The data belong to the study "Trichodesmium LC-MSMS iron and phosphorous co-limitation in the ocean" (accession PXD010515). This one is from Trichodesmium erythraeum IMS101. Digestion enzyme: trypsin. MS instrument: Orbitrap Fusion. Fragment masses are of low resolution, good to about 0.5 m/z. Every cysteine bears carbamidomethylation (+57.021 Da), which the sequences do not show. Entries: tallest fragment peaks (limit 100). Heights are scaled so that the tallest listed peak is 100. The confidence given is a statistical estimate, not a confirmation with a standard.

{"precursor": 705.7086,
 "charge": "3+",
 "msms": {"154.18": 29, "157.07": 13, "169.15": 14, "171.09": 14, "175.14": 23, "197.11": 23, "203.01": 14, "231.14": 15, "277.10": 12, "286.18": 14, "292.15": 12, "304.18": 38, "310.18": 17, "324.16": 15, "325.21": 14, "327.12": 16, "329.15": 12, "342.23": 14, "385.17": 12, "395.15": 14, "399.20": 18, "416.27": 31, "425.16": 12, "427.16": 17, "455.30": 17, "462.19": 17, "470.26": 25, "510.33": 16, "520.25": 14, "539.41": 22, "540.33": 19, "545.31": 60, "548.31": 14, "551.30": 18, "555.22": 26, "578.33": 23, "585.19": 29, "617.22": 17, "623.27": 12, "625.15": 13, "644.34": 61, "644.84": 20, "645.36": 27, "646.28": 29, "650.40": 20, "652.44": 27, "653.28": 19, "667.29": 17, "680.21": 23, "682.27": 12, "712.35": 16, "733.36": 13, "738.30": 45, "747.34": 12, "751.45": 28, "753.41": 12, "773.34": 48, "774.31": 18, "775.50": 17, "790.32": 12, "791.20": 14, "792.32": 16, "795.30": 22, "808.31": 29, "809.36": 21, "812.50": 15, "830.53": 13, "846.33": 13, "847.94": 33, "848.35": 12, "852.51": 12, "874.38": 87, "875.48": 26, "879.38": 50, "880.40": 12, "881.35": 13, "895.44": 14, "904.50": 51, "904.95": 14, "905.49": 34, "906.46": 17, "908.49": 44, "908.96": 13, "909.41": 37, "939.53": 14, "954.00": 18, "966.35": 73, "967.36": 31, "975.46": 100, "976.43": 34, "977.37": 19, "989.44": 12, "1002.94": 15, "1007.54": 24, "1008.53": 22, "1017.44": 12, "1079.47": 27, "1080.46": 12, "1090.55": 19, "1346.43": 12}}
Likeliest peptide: TPVQLLVATILSAQCTDER
Conf.: confident, 99%
Not ruled out: none
Molecular formula: C90H155N25O31S; Monoisotopic mass: 2114.1042 Da; Mass error: -0.1 ppm; Protein: Endonuclease III (nth, Q10ZE3); Residues: 36-54
Peak labels:
- 157.07: y1-18
- 171.09: a2
- 175.14: y1
- 286.18: y2-18
- 304.18: y2
- 462.19: b9^2+
- 520.25: y4
- 539.41: b5
- 652.44: b6
- 680.21: y5
- 751.45: b7
- 790.32: y6-18
- 808.31: y6
- 879.38: y7
- 880.40: y7 13C
- 966.35: y8
- 967.36: y8 13C
- 1007.54: y18^2+
- 1079.47: y9
- 1080.46: y9 13C